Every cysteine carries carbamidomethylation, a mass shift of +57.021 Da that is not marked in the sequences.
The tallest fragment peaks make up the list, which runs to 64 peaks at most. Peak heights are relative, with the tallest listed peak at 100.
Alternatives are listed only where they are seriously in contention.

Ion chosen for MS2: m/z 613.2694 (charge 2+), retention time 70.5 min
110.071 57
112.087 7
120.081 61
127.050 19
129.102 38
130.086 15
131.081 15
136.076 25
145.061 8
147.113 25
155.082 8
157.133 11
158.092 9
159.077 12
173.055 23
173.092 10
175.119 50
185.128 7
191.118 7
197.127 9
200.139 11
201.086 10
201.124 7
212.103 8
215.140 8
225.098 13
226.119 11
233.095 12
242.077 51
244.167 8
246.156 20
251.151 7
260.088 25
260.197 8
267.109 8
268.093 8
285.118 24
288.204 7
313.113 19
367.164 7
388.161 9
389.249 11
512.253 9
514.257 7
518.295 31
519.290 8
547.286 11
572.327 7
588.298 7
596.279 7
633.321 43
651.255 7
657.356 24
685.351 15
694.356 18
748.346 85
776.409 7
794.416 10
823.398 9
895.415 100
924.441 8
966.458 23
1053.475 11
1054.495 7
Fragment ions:
* 175.119 = y1
* 288.204 = y2
* 389.249 = y3
* 518.295 = y4
* 633.321 = y5
* 748.346 = y6
* 895.415 = y7
* 966.458 = y8
* 1053.475 = y9
* 173.055 = b2
* 260.088 = b3
* 158.092 = y1-17
* 242.077 = b3-18
* 313.113 = b4-18
* 145.061 = a2
* 131.081 = int SA-28
* 159.077 = int SA
* 197.127 = int TL-18
* 215.140 = int TL
* 112.087 = immonium R-17
* 120.081 = immonium F
Peptide candidates:
1) GDSAFDDETLR 99%
Modifications: none | Molecular formula: C50H76N14O22 | Monoisotopic mass: 1224.5259 Da | Mass error: -1.3 ppm | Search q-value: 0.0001 | Precursor neutral mass: 1224.524 Da

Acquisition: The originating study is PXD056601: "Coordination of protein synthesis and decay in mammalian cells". Derived from Mus musculus. The peptides come from proteins digested with trypsin. Fragmentation by HCD; spectra measured on Orbitrap Exploris 480.